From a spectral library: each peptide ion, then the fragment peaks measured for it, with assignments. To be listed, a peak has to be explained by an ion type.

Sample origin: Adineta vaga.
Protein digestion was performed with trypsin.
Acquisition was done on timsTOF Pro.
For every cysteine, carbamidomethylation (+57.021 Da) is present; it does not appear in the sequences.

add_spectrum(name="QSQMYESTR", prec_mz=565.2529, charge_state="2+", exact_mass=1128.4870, ions={
    327.13: (19, "b3-NH3"),
    344.16: (6, "b3"),
    363.20: (18, "y3"),
    448.70: (6, "y7-H2O^2"),
    449.20: (14, "y7-NH3^2"),
    457.18: (9, "b4-H2O"),
    458.17: (8, "b4-NH3"),
    474.23: (9, "y4-H2O"),
    492.24: (58, "y4"),
    556.25: (73, "precursor-H2O^2"),
    655.30: (100, "y5"),
    786.35: (67, "y6"),
    897.37: (16, "y7-NH3"),
    914.40: (40, "y7"),
    1001.43: (28, "y8")
})
Estimated confidence: 0.99

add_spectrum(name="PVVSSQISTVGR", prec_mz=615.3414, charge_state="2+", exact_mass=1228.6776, ions={
    296.20: (7, "b3"),
    402.20: (5, "int(VSSQ)"),
    432.25: (10, "y4"),
    502.26: (4, "y5-NH3"),
    519.29: (45, "y5"),
    580.31: (4, "b6-H2O"),
    606.34: (3, "precursor-H2O^2"),
    606.83: (4, "precursor-NH3^2"),
    632.37: (29, "y6"),
    711.41: (11, "b7"),
    760.43: (23, "y7"),
    847.46: (29, "y8"),
    916.48: (4, "y9-H2O"),
    934.50: (100, "y9"),
    1015.54: (6, "y10-H2O"),
    1033.56: (98, "y10"),
    1132.63: (22, "y11")
})
Estimated confidence: 0.90